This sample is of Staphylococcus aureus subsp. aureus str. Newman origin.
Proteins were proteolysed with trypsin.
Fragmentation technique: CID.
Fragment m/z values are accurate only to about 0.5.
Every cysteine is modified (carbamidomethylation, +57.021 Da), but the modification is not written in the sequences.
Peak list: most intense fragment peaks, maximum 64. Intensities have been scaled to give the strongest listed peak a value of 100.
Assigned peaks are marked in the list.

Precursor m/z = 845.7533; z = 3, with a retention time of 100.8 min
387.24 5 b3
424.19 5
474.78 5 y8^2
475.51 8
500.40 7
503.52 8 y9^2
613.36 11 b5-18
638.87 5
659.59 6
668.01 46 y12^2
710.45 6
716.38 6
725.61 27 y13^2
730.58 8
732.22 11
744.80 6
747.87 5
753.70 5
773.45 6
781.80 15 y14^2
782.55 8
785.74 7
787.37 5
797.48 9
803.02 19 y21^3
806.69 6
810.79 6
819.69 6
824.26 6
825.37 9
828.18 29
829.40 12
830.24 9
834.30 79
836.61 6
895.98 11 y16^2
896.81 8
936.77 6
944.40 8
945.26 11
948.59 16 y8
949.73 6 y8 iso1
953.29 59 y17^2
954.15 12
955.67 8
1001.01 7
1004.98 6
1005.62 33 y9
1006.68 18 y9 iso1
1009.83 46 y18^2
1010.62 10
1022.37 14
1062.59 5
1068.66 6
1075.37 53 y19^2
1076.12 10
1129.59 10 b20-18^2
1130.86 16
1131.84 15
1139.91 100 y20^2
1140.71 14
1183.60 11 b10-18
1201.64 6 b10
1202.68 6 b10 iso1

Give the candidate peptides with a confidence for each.
* EKEMLNDLIDSNKGPFNDNTIK | confident, 99%

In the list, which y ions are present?
y8, y9, y12, y13, y14, y16, y17, y18, y19, y20 and y21.

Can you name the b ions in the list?
b3 and b10.

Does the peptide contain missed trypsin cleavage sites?
The sequence shows 2: after K2 and K13.

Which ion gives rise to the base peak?
The signal at m/z 1139.91 corresponds to y20^2, namely the last 20 residues (EMLNDLIDSNKGPFNDNTIK), charge 2+.